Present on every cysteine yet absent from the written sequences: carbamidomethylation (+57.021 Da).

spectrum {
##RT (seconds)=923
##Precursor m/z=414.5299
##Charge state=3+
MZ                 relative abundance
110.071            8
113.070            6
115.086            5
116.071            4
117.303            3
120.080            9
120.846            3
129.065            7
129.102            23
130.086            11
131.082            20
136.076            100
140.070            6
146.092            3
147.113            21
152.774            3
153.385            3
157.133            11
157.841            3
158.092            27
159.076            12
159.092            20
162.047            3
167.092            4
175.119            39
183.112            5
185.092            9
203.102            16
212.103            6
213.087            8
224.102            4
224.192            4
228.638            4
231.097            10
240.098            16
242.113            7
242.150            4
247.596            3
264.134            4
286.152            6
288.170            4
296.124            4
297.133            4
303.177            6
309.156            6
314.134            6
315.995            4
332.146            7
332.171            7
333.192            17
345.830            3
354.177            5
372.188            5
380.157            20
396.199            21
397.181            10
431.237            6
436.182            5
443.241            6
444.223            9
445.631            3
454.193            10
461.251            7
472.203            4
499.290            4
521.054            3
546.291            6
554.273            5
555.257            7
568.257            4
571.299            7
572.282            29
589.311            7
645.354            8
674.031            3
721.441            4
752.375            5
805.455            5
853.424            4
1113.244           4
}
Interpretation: GTTETYQQWK
Probability correct: 0.99
Mods: none
Molecular formula: C55H80N14O19
Intensity explained: 43%
Backbone bonds with an ion: 7 of 9
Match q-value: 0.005
Order not shown by the fragments: G1-T2, T3-E4
Ions assigned: 129.102 is y1-H2O, 130.086 is y1-NH3, 131.082 is a2, 136.076 is imm Y, 147.113 is y1, 159.076 is b2, 159.092 is imm W, 242.113 is b3-H2O, 314.134 is int. TTE-H2O, 332.146 is int. TTE, 333.192 is y2, 443.241 is y3-H2O, 444.223 is y3-NH3, 461.251 is y3, 472.203 is b5-H2O, 571.299 is y4-H2O, 572.282 is y4-NH3, 589.311 is y4, 752.375 is y5, 853.424 is y6

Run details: Proteins were subjected to digestion with trypsin. Data were collected on Q Exactive.